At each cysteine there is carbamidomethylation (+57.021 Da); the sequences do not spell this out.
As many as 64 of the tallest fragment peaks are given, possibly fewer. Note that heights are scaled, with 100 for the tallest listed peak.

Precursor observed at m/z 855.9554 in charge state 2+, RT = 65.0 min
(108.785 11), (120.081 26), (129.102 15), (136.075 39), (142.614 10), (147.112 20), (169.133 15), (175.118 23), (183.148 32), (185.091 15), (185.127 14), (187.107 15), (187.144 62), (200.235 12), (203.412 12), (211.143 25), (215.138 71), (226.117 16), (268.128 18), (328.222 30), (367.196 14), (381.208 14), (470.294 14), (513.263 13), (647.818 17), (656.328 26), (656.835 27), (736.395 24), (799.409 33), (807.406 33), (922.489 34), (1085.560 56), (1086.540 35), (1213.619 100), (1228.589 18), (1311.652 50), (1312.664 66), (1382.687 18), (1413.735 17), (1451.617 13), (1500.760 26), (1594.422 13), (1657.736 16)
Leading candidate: IPSTVQYSVVFESVR, almost certain
Monoisotopic mass: 1709.8988 Da
Bonds covered: 9 of 14
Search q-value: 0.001
Protein match: MAM and LDL-receptor class A domain-containing protein 2-like (LOC116297172, A0A6P8I808)
Observed mass: 1709.896 Da
Assignments: {"120.08": "F immonium", "136.08": "Y immonium", "175.12": "y1", "183.15": "a2", "185.09": "int PS", "187.11": "int SV", "211.14": "b2", "381.21": "b4-H2O", "513.26": "int PSTVQ", "656.84": "y11++", "736.40": "y6", "799.41": "y14++", "922.49": "y8", "1085.56": "y9", "1213.62": "y10", "1312.66": "y11", "1413.74": "y12", "1500.76": "y13"}
Further peaks fit a co-eluting peptide: TILAPQTNFYETLAK/2 at m/z 855.46, with y1 147.11, b2 215.14, b3 328.22, y9 1086.54, y11 1311.65, y12 1382.69

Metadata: Sample species: Actinia fragacea. The protease here was trypsin. The peptides were measured on Q Exactive HF.